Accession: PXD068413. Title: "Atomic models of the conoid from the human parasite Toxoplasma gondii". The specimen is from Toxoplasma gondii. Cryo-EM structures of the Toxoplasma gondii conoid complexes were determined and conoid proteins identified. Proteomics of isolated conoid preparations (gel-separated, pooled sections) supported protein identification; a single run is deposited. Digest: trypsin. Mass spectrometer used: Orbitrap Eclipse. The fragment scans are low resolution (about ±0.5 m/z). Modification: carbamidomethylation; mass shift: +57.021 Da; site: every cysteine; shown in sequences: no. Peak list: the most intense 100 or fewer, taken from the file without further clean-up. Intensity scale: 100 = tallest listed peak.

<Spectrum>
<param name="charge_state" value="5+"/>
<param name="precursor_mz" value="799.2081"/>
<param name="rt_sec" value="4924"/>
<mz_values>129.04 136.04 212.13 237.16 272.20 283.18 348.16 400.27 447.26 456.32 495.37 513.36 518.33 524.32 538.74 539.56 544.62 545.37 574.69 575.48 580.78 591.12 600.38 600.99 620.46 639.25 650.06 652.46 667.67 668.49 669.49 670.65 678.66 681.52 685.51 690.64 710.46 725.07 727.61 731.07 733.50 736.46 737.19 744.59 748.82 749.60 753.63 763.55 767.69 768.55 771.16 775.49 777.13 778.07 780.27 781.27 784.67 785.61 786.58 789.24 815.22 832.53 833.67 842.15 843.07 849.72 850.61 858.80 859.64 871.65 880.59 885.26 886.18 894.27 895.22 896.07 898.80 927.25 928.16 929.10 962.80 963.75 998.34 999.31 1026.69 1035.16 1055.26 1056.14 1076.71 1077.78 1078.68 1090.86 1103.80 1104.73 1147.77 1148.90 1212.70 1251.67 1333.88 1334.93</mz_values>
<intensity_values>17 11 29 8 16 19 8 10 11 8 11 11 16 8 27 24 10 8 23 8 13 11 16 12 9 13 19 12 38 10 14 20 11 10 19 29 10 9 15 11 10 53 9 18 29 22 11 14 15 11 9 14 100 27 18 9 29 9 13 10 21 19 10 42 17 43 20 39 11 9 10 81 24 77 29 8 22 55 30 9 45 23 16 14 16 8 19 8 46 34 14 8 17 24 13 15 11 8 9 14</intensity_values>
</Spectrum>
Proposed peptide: LPHVAPFSAAHAVASDGSAPNAAGLDAYGEAPFYGVLKPR
Confidence: confident, 99%
Calculated monoisotopic mass: 3991.0017 Da
Precursor error: +0.6 ppm
Share of listed intensity explained: 38%
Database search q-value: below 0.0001
Protein match: EF hand domain-containing protein (TGME49_227800, S8GFP6)
Position in protein: 1007-1046
Taxon: Toxoplasma gondii
Measured neutral mass: 3991.004 Da
Order taken from the database: L1-H3, P6-A12, S15-D16, G17-S18, N21-A22, G24-L25, A27-Y28, G29-E30, P32-F33, G35-V36, P39-R40
Annotated peaks:
imm(Y) 136.04
y2 272.20
b3 348.16
y3 400.27
b4 447.26
y4-H2O 495.37
y4 513.36
b5 518.33
b12++ 600.38
b13++ 650.06
y6-NH3 652.46
y12++ 667.67
y6 669.49
b14++ 685.51
y21+++ 736.46
y14++ 784.67
b16++ 786.58
y7 832.53
y7 13C 833.67
y15++ 842.15
b18++ 858.80
b19++ 894.27
y17++ 927.25
y18++ 962.80
b22++ 1035.16
y20++ 1055.26
y9 1076.71
y9 13C 1077.78
y21++ 1103.80
y10 1147.77
y12 1333.88